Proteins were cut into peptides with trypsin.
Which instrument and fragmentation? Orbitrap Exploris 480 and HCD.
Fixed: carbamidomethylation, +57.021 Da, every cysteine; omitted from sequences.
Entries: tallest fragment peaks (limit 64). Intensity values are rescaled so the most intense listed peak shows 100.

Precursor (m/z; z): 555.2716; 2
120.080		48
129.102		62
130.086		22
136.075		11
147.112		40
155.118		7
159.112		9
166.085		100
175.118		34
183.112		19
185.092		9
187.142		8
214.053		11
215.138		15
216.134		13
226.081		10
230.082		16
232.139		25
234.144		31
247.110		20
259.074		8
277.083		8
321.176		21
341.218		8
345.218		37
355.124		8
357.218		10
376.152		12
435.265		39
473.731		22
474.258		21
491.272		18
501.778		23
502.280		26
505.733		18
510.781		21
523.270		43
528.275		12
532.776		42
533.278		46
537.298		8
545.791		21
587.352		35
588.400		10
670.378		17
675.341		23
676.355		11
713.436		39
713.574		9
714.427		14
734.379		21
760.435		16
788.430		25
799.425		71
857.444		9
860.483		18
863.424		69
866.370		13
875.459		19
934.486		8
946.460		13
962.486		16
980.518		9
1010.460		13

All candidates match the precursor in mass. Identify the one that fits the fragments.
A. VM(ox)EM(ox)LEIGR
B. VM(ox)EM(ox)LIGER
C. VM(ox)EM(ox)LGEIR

A, sequence VM(ox)EM(ox)LEIGR. Ion matches (b and y): 11 for A, 9 for B and 9 for C.

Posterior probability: 0.99
What each peak is: 175.118 (y1); 183.112 (b2-CH4SO); 232.139 (y2); 247.110 (b2); 345.218 (y3); 376.152 (b3); 473.731 (y8-CH4SO 2+); 474.258 (y4); 505.733 (y8 2+); 523.270 (precursor-CH4SO 2+); 587.352 (y5); 734.379 (y6); 799.425 (y7-CH4SO); 863.424 (y7); 946.460 (y8-CH4SO); 1010.460 (y8)